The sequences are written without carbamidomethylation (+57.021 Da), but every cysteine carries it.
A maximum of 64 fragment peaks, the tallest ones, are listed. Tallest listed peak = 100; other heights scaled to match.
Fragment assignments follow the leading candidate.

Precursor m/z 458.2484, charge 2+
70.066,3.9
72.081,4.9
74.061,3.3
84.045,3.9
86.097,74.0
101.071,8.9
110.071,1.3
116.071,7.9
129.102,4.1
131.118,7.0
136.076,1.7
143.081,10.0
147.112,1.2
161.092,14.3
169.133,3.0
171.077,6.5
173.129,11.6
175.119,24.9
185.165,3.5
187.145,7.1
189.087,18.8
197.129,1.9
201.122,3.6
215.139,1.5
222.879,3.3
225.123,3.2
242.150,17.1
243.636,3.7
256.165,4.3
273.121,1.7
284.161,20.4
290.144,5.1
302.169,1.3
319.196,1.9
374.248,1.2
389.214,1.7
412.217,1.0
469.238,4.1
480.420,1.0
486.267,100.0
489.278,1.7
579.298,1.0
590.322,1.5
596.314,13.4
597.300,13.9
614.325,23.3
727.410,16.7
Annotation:
  175.12 y1+
  290.14 y2+
  389.21 y3+
  486.27 y4+
  243.64 y4++
  614.33 y5+
  727.41 y6+
  189.09 b2+
  302.17 b3+
  273.12 y2-NH3+
  469.24 y4-NH3+
  596.31 y5-H2O+
  597.30 y5-NH3+
  171.08 b2-H2O+
  284.16 b3-H2O+
  412.22 b4-H2O+
  161.09 a2+
  169.13 int(PV-CO)
  187.15 int(TI-CO)
  197.13 int(PV)
  215.14 int(TI)
  242.15 int(IQ)
  70.07 imm(P)
  72.08 imm(V)
  74.06 imm(T)
  84.05 imm(Q-NH3)
  86.10 imm(L/I)
  101.07 imm(Q)
Match: STIQPVDR - 0.99
Modified residues: none
Molecular formula: C38H66N12O14
Precursor mass error: +0.1 ppm
Intensity explained: 85%
Bonds covered: 6 of 7
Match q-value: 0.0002
Organism: Verticillium dahliae
Precursor neutral mass: 914.482 Da
Order taken from the database: S1-T2

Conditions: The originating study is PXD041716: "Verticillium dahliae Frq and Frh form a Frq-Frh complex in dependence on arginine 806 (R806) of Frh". This sample is of Verticillium dahliae JR2 origin. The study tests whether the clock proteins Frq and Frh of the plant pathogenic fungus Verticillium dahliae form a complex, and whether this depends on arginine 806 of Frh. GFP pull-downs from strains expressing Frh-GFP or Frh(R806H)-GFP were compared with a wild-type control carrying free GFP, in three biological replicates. Sample details: strain: JR2; material: mycelium; medium: simulated xylem medium; time: 2 days; extract: GFP pull-down eluate. For digestion, trypsin was used. Source instrument: Q Exactive HF. The software merged each recognised isotope cluster into one peak at charge 1.